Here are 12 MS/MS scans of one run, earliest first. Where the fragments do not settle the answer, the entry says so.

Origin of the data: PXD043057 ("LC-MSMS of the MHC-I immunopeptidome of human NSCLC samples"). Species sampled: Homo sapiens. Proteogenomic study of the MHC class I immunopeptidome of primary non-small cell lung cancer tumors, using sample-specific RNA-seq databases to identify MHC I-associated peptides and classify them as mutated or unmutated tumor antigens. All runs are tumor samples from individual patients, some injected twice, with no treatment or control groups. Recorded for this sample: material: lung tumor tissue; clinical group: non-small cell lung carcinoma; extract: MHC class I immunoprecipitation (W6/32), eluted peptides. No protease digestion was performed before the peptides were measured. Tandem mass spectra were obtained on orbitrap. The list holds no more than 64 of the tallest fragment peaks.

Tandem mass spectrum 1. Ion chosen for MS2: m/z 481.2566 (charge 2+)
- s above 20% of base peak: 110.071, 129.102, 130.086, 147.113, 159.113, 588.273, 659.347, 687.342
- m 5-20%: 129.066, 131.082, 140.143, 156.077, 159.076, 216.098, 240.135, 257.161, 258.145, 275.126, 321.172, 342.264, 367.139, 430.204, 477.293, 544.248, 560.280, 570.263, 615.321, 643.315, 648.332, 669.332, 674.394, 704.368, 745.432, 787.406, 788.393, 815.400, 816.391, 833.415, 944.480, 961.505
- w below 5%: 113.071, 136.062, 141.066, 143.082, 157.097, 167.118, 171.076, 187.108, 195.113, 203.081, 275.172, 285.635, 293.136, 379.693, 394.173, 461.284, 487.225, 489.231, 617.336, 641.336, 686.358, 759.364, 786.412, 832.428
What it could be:
  GTDRGTVQK - 0.99
Intensity explained: 61%
Residues whose order the peaks leave open: G1-T2, D3-R4
Labelled peaks:
  659.35 a7
  129.10 y1-H2O
  687.34 b7
  588.27 b6
  147.11 y1
  130.09 y1-NH3
  258.15 y2-NH3
  787.41 a8
  560.28 a6
  815.40 b8
  961.51 precursor
  257.16 y2-H2O
  570.26 b6-H2O
  131.08 a2
  430.20 b4
  159.08 b2
  669.33 b7-H2O
  487.23 b5
  141.07 b2-H2O
  285.64 b6-H2O(2+)
  275.17 y2
  786.41 y7-NH3

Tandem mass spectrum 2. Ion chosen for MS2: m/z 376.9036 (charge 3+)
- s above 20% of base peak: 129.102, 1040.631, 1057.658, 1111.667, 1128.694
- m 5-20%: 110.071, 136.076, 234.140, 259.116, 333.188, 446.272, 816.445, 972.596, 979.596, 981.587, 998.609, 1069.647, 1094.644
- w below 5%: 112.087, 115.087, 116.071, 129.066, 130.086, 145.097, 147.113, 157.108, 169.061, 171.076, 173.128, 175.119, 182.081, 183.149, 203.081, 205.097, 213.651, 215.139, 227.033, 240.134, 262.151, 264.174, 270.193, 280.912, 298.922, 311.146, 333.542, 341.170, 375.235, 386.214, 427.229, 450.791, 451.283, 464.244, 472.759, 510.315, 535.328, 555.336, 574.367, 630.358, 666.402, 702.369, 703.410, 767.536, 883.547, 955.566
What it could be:
  RLREKISRA - 0.70
  RIREKLSRA - 0.20
The I/L forms fit the peaks equally well.
Labelled peaks (top candidate):
  1128.69 precursor
  446.27 y4
  333.19 y3
  972.60 y8
  883.55 b7
  112.09 imm R-NH3
  955.57 y8-NH3
  574.37 y5
  213.65 b3(2+)
  703.41 y6
  555.34 b4
  270.19 b2
  666.40 b5-NH3

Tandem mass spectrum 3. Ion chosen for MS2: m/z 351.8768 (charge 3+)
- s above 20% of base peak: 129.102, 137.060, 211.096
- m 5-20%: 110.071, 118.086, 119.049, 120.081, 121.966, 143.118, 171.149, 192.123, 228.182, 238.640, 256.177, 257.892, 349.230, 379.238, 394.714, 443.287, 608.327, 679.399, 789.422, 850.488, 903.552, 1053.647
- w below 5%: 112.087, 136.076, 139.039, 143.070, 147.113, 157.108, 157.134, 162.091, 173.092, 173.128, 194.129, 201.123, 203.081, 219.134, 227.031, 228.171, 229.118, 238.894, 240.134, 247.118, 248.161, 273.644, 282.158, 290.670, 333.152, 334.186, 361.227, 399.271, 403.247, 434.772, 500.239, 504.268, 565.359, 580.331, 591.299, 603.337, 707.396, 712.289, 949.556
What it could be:
  NLRSHVKTV - 0.90
Intensity explained: 14%
Residues whose order the peaks leave open: N1-H5
Labelled peaks:
  118.09 y1
  608.33 b5
  110.07 imm H
  679.40 a6
  707.40 b6
  580.33 a5
  201.12 y2-H2O
  591.30 b5-NH3
  112.09 imm R-NH3
  219.13 y2

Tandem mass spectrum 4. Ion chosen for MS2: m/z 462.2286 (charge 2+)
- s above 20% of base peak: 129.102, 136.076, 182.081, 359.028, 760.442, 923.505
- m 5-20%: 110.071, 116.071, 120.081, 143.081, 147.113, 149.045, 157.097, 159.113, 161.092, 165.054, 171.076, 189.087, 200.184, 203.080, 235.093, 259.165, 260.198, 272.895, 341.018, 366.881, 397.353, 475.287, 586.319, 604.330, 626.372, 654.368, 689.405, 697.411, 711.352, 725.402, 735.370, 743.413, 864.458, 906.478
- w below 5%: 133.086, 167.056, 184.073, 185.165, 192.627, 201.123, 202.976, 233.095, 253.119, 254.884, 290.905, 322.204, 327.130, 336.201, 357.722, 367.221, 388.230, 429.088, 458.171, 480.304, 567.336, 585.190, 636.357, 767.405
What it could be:
  STMEGGTLK - 0.90
Intensity explained: 18%
Residues whose order the peaks leave open: S1-T2, G5-T7
Labelled peaks:
  129.10 y1-H2O
  735.37 y7
  604.33 y6
  475.29 y5
  161.09 a2
  189.09 b2
  147.11 y1
  586.32 y6-H2O
  171.08 b2-H2O
  260.20 y2
  201.12 y4-NH3(2+)

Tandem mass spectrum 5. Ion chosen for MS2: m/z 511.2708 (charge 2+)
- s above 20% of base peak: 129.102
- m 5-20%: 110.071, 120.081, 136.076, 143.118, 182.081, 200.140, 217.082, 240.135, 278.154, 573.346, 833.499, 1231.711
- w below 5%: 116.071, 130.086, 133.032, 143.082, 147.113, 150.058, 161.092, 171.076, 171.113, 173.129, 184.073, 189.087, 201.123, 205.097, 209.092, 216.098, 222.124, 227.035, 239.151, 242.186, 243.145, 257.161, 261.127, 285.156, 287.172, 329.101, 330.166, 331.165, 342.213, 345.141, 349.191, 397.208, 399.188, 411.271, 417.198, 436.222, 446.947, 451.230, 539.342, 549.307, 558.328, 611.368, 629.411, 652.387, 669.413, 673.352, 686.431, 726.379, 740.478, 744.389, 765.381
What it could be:
  KQSELSAKM - 0.99
Intensity explained: 15%
Residues whose order the peaks leave open: K1-Q2, S3-E4
Labelled peaks:
  278.15 y2
  240.14 b2-NH3
  744.39 b7
  150.06 y1
  765.38 y7
  239.15 b2-H2O
  331.17 y6-NH3(2+)
  436.22 y4
  257.16 b2
  349.19 y3
  726.38 b7-H2O
  673.35 b6
  261.13 y2-NH3
  549.31 y5

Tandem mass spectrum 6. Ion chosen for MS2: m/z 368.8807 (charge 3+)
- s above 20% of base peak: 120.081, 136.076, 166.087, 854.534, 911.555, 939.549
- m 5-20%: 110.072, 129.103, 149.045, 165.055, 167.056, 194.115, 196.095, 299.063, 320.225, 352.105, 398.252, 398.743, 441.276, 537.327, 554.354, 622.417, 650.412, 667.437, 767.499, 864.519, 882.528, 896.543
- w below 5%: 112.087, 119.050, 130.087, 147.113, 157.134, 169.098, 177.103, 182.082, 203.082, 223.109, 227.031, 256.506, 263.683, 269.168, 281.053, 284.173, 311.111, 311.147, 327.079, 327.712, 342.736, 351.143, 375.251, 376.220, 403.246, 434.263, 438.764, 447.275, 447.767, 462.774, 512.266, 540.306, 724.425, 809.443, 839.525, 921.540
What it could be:
  IQRRIQSGF - 0.99
Intensity explained: 57%
Residues whose order the peaks leave open: I1-R3, Q6-S7
Labelled peaks:
  120.08 imm F
  911.56 a8
  854.53 a7
  166.09 y1
  939.55 b8
  554.35 b4
  398.25 b3
  864.52 b7-H2O
  882.53 b7
  667.44 b5
  537.33 b4-NH3
  650.41 b5-NH3
  921.54 b8-H2O
  112.09 imm R-NH3
  269.17 b4-NH3(2+)
  223.11 y2

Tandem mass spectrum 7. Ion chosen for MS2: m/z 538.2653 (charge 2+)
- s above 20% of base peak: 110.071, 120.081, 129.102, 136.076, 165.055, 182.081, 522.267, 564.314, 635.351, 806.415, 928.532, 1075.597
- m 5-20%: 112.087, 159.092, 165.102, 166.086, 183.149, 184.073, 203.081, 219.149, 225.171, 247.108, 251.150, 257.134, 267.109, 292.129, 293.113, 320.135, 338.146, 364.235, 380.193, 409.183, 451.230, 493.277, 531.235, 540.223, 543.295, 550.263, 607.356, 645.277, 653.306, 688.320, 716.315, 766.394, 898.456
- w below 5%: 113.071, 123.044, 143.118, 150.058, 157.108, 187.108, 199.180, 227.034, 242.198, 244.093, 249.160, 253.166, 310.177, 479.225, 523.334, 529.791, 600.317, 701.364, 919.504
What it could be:
  ILHEAAMQY - 0.99
Intensity explained: 38%
Residues whose order the peaks leave open: I1-H3
Labelled peaks:
  136.08 imm Y
  635.35 b6
  182.08 y1
  110.07 imm H
  564.31 b5
  493.28 b4
  364.24 b3
  292.13 y2-H2O
  293.11 y2-NH3
  409.18 internal HEAA
  380.19 internal LHE
  766.39 b7
  338.15 internal HEA
  451.23 internal LHEA
  607.36 a6
  320.14 internal HEA-H2O
  199.18 a2

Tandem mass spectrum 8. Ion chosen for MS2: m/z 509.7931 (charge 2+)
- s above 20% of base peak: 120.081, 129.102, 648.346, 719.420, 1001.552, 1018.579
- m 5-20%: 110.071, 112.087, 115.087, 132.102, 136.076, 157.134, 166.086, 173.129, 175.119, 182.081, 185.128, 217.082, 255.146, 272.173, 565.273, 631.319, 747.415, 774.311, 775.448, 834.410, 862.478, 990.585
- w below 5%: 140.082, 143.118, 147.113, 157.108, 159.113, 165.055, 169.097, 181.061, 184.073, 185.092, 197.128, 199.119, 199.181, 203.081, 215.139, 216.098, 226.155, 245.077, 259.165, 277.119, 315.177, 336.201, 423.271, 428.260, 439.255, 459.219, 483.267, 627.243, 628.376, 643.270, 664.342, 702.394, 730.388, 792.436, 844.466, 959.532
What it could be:
  RSFSLGVPR - 0.99
Intensity explained: 52%
Residues whose order the peaks leave open: S4-L5
Labelled peaks:
  1018.58 precursor
  648.35 b6
  120.08 imm F
  719.42 a7
  862.48 y8
  255.15 y2-NH3
  747.42 b7
  775.45 y7
  175.12 y1
  112.09 imm R-NH3
  272.17 y2
  631.32 b6-NH3
  844.47 b8
  157.11 y1-H2O
  428.26 y4
  628.38 y6
  730.39 b7-NH3

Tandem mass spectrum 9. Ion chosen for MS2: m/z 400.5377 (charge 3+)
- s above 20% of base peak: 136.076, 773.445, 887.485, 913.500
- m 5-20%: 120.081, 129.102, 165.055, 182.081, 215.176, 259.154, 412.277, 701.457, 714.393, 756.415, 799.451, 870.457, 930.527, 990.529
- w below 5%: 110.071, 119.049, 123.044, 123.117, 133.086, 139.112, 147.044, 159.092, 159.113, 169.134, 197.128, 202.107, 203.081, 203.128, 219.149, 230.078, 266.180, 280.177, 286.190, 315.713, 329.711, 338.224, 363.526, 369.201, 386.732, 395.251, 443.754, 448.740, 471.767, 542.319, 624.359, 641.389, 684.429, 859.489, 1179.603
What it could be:
  RVRFVDNMY - 0.99
Intensity explained: 62%
Residues whose order the peaks leave open: R1-R3
Labelled peaks:
  773.45 b6
  887.49 b7
  136.08 imm Y
  870.46 b7-NH3
  182.08 y1
  756.42 b6-NH3
  120.08 b2-NH3(2+)
  412.28 b3
  859.49 a7
  542.32 b4-NH3
  641.39 b5-NH3
  395.25 b3-NH3
  329.71 b5(2+)
  280.18 b4(2+)
  230.08 internal DN

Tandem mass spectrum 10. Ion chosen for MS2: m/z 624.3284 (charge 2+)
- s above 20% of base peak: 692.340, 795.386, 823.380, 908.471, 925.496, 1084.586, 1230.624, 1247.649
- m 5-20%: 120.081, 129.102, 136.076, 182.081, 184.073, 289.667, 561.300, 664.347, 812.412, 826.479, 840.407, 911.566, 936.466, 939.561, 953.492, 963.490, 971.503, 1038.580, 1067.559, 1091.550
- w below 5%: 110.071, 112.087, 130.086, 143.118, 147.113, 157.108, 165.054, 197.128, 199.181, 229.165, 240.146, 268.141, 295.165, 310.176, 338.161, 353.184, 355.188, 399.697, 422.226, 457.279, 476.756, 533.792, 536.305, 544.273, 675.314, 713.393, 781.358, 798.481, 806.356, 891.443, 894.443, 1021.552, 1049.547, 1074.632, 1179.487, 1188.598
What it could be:
  RQHRMMILY - 0.99
Intensity explained: 54%
Residues whose order the peaks leave open: none
Labelled peaks:
  1247.65 precursor
  823.38 b6-NH3
  692.34 b5-NH3
  925.50 a7
  561.30 b4-NH3
  936.47 b7-NH3
  136.08 imm Y
  840.41 b6
  812.41 a6
  953.49 b7
  1091.55 y8
  963.49 y7
  182.08 y1
  289.67 b4(2+)
  110.07 imm H
  112.09 imm R-NH3
  295.17 y2
  1049.55 b8-NH3
  533.79 b8(2+)
  355.19 b5(2+)
  422.23 b3
  268.14 b2-NH3

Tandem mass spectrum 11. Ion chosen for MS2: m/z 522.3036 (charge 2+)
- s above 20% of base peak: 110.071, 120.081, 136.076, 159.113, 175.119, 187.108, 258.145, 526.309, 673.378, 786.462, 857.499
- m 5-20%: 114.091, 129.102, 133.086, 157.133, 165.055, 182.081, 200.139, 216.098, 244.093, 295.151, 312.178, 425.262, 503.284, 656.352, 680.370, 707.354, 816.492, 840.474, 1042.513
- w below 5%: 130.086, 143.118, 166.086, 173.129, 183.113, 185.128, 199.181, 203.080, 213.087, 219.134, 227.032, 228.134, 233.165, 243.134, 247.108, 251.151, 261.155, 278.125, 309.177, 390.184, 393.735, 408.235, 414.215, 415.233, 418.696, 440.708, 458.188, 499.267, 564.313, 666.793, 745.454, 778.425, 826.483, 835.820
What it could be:
  SVAIFTIHR - 0.99
Intensity explained: 69%
Residues whose order the peaks leave open: S1-V2
Labelled peaks:
  673.38 y5
  159.11 a2
  857.50 y7
  187.11 b2
  786.46 y6
  258.15 b3
  120.08 imm F
  526.31 y4
  175.12 y1
  110.07 imm H
  157.13 internal AI-CO
  295.15 y2-NH3
  312.18 y2
  656.35 y5-NH3
  840.47 y7-NH3
  425.26 y3
  251.15 internal IH
  185.13 internal AI
  393.74 y6(2+)
  408.24 y3-NH3
  499.27 internal FTIH

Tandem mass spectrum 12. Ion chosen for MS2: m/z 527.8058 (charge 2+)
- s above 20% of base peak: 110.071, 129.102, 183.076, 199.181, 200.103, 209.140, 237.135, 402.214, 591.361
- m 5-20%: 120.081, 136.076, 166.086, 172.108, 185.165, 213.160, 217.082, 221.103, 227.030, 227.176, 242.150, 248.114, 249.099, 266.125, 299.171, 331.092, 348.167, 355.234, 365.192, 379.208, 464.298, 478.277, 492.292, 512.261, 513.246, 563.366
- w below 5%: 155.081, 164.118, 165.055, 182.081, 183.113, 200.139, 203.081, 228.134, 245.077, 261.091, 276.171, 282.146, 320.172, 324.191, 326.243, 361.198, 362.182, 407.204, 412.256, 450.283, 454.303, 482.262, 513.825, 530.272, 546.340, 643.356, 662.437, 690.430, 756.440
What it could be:
  AQVLLQHVF - 0.99
Intensity explained: 68%
Residues whose order the peaks leave open: H7-V8
Labelled peaks:
  200.10 b2
  183.08 b2-NH3
  110.07 imm H
  237.14 internal HV
  402.21 y3
  199.18 internal LL-CO
  209.14 internal HV-CO
  379.21 internal LQH
  120.08 imm F
  299.17 b3
  492.29 y8(2+)
  213.16 internal VL
  266.13 internal QH
  227.18 internal LL
  365.19 internal QHV
  478.28 internal LQHV
  185.17 internal VL-CO
  512.26 y4-H2O
  166.09 y1
  242.15 internal LQ
  355.23 internal LLQ
  513.25 y4-NH3
  172.11 a2
  756.44 y6
  530.27 y4
  326.24 internal VLL
  200.14 internal QV-CO
  228.13 internal QV
  643.36 y5
  454.30 internal QVLL
  282.15 b3-NH3
  412.26 b4